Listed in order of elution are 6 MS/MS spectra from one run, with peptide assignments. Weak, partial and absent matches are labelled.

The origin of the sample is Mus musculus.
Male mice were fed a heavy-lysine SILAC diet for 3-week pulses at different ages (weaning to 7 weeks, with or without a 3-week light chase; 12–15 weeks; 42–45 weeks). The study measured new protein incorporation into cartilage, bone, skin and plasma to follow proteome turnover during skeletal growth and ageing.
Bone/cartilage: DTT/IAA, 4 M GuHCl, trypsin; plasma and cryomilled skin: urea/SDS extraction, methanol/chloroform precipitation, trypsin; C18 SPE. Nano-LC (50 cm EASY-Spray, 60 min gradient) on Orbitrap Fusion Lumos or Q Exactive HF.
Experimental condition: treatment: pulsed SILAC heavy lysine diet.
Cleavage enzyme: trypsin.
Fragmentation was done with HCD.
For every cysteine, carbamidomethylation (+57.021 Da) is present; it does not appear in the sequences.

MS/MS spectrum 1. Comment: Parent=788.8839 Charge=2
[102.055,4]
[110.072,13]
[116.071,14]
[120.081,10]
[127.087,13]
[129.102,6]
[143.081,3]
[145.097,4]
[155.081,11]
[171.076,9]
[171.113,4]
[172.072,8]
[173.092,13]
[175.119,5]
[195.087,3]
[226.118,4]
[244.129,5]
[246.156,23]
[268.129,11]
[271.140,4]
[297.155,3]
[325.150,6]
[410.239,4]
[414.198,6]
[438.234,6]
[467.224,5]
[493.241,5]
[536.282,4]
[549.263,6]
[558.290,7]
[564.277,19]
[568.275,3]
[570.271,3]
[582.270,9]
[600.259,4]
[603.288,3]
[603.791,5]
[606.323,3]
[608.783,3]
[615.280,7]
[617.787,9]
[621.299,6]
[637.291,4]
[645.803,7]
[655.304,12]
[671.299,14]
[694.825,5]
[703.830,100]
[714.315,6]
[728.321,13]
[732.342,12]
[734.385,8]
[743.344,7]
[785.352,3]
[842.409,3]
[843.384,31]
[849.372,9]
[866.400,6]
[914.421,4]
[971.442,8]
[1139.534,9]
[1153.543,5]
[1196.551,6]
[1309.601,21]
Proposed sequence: no confident match

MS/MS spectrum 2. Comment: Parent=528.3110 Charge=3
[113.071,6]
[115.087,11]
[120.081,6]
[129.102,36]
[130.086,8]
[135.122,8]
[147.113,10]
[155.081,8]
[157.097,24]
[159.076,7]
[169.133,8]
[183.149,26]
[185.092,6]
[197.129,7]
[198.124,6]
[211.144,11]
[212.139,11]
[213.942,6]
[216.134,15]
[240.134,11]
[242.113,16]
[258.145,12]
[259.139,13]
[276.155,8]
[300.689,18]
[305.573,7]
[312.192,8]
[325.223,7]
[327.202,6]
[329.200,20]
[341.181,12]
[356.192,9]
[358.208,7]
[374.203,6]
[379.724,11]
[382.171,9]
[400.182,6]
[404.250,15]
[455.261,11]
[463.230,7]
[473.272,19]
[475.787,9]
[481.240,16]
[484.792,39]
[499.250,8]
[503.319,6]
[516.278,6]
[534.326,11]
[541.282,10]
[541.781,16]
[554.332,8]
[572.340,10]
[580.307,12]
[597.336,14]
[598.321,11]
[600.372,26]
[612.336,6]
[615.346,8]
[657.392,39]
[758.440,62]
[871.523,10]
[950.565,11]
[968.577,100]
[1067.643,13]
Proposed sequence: VGTTR[Deamidated]VPLTGPVKEK - 0.90
PTMs: citrullination on R5 | Share of listed intensity explained: 74%
Fragment assignments: 129.102 = a2, 130.086 = y1-NH3, 147.113 = y1, 155.081 = internal-GP, 157.097 = b2, 159.076 = internal-GT, 169.133 = internal-VP-CO, 183.149 = internal-PL-CO, 197.129 = internal-VP, 211.144 = internal-PL, 240.134 = b3-H2O, 258.145 = b3, 259.139 = internal-TR[Deamidated], 276.155 = y2, 300.689 = y5^2+, 312.192 = internal-PLT, 325.223 = internal-PVK, 329.200 = y6^2+, 341.181 = b4-H2O, 358.208 = internal-TR[Deamidated]V, 379.724 = y7^2+, 404.250 = y3, 455.261 = internal-TR[Deamidated]VP, 475.787 = y9-H2O^2+, 484.792 = y9^2+, 499.250 = b5-NH3, 503.319 = y4, 516.278 = b5, 534.326 = y10^2+, 597.336 = b6-H2O, 598.321 = b6-NH3, 600.372 = y5, 615.346 = b6, 657.392 = y6, 758.440 = y7, 871.523 = y8, 950.565 = y9-H2O, 968.577 = y9, 1067.643 = y10

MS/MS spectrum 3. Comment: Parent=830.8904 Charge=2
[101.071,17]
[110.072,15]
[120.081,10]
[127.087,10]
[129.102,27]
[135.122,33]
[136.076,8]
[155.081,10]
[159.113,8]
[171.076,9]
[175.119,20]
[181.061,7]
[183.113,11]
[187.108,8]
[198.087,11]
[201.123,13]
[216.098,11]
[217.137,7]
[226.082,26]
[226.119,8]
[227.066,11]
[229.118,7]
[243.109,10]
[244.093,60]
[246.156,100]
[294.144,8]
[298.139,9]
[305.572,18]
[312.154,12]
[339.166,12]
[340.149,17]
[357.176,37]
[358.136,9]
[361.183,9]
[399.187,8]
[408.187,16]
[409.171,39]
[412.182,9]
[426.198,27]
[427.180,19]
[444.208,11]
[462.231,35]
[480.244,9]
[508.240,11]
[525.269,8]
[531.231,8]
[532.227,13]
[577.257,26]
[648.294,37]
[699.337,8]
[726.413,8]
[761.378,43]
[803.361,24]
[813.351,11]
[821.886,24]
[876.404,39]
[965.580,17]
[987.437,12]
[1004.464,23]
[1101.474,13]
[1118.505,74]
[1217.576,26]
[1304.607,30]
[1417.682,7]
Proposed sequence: QDLSVNQDLADTDAR - 0.99
PTMs: none | Share of listed intensity explained: 69%
Fragment assignments: 101.071 = a1, 159.113 = internal-SV-CO, 175.119 = y1, 183.113 = internal-LS-H2O, 187.108 = internal-SV, 201.123 = internal-LS, 216.098 = a2, 226.082 = b2-H2O, 227.066 = b2-NH3, 229.118 = internal-DL, 243.109 = internal-NQ, 244.093 = b2, 246.156 = y2, 339.166 = b3-H2O, 340.149 = b3-NH3, 357.176 = b3, 358.136 = internal-NQD, 361.183 = y3, 426.198 = b4-H2O, 427.180 = b4-NH3, 444.208 = b4, 462.231 = y4, 525.269 = b5-H2O, 577.257 = y5, 648.294 = y6, 761.378 = y7, 821.886 = p-H2O^2+, 876.404 = y8, 987.437 = y9-NH3, 1004.464 = y9, 1101.474 = y10-NH3, 1118.505 = y10, 1217.576 = y11, 1304.607 = y12, 1417.682 = y13

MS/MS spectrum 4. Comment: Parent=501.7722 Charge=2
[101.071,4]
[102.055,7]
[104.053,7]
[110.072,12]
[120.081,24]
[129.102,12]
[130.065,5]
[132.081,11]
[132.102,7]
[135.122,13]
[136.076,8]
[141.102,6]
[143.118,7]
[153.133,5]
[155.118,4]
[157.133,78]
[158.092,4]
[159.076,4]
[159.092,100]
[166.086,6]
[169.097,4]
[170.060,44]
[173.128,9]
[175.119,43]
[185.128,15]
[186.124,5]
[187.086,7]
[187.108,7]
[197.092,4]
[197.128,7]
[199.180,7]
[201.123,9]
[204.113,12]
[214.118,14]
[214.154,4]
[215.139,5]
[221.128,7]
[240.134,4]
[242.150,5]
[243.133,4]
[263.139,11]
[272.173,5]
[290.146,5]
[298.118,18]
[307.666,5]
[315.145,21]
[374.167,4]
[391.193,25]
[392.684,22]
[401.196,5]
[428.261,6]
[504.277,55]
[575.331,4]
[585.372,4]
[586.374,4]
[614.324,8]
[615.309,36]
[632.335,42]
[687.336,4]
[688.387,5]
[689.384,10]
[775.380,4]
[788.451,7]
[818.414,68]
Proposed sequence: AIWQITDR - 0.99
PTMs: none | Share of listed intensity explained: 59%
Fragment assignments: 101.071 = imm(Q), 157.133 = a2, 158.092 = y1-NH3, 159.092 = imm(W), 175.119 = y1, 185.128 = b2, 197.128 = internal-IT-H2O, 214.154 = internal-QI-CO, 215.139 = internal-IT, 242.150 = internal-QI, 290.146 = y2, 307.666 = y5-H2O^2+, 315.145 = internal-WQ, 374.167 = y3-NH3, 391.193 = y3, 401.196 = y6-NH3^2+, 504.277 = y4, 614.324 = y5-H2O, 615.309 = y5-NH3, 632.335 = y5, 818.414 = y6

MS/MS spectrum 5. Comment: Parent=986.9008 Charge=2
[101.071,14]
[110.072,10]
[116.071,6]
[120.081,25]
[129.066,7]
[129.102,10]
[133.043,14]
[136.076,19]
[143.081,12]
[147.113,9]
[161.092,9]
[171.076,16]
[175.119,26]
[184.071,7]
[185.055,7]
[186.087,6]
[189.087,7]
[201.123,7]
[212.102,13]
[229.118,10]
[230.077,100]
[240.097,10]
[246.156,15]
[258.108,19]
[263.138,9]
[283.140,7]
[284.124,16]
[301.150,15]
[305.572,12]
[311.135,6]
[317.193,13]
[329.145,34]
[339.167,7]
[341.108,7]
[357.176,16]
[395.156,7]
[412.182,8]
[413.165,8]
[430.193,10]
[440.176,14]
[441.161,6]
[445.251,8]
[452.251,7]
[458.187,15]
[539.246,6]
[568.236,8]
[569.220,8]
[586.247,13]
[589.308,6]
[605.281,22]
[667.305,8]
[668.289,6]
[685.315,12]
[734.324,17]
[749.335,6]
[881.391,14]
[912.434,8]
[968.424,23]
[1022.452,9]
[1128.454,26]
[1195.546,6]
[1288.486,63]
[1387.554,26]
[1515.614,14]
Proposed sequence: NN[Deamidated]VEQVCCSFECQAAR - 0.75; alternatively N[Deamidated]NVEQVCCSFECQAAR - 0.20
Fragment assignments under the best match: 101.071 = imm(Q), 120.081 = imm(F), 133.043 = imm(C(cam)), 143.081 = internal-AA, 175.119 = y1, 201.123 = internal-VE-CO, 229.118 = internal-VE, 230.077 = b2, 240.097 = internal-EQ-H2O, 246.156 = y2, 258.108 = internal-EQ, 301.150 = a3, 311.135 = b3-H2O, 317.193 = y3, 329.145 = b3, 339.167 = internal-VEQ-H2O, 357.176 = internal-VEQ, 430.193 = a4, 440.176 = b4-H2O, 441.161 = b4-NH3, 445.251 = y4, 458.187 = b4, 568.236 = b5-H2O, 569.220 = b5-NH3, 586.247 = b5, 605.281 = y5, 667.305 = b6-H2O, 668.289 = b6-NH3, 685.315 = b6, 734.324 = y6, 881.391 = y7, 968.424 = y8, 1128.454 = y9, 1288.486 = y10, 1387.554 = y11, 1515.614 = y12

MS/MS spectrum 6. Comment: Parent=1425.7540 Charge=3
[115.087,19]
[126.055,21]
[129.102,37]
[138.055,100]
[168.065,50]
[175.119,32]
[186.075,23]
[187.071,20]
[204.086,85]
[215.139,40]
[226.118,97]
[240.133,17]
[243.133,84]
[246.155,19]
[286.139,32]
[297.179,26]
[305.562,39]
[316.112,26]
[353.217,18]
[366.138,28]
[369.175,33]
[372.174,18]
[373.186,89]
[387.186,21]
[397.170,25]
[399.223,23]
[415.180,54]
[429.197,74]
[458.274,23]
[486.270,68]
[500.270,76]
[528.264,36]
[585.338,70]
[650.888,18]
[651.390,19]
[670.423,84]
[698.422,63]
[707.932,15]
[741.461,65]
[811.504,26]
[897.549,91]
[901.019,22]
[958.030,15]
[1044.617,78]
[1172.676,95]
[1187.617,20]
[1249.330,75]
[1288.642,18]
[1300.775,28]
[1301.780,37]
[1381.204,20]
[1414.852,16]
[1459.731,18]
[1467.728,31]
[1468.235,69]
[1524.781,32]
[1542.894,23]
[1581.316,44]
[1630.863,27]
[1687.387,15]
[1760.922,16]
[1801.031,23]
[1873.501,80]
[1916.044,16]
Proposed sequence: IEEGVPQFLVLISSGKSDDEVDDSAVELKQ[Deamidated]FGVAPLTIAR with an M+2 precursor - 0.90
PTMs: deamidation on Q30 | Share of listed intensity explained: 67%
Fragment assignments: 175.119 = y1, 187.071 = internal-EG, 215.139 = a2, 226.118 = internal-PQ, 243.133 = b2, 246.155 = y2, 286.139 = internal-EGV, 316.112 = internal-EEG, 372.174 = b3, 373.186 = internal-PQF, 387.186 = internal-SAVE, 415.180 = internal-EEGV, 429.197 = b4, 486.270 = internal-PQFL, 500.270 = a5, 528.264 = b5, 585.338 = internal-PQFLV, 651.390 = y12^2+, 670.423 = y6, 698.422 = internal-PQFLVL, 707.932 = y13^2+, 741.461 = y7, 897.549 = y9, 901.019 = y17^2+, 1044.617 = y10, 1187.617 = y22^2+, 1288.642 = y24^2+, 1301.780 = y12, 1381.204 = y26^2+, 1414.852 = y13, 1459.731 = y28-NH3^2+, 1468.235 = y28^2+, 1524.781 = y29^2+, 1581.316 = y30^2+, 1630.863 = y31^2+, 1687.387 = y32^2+, 1760.922 = y33^2+, 1801.031 = y17, 1873.501 = y35^2+, 1916.044 = y18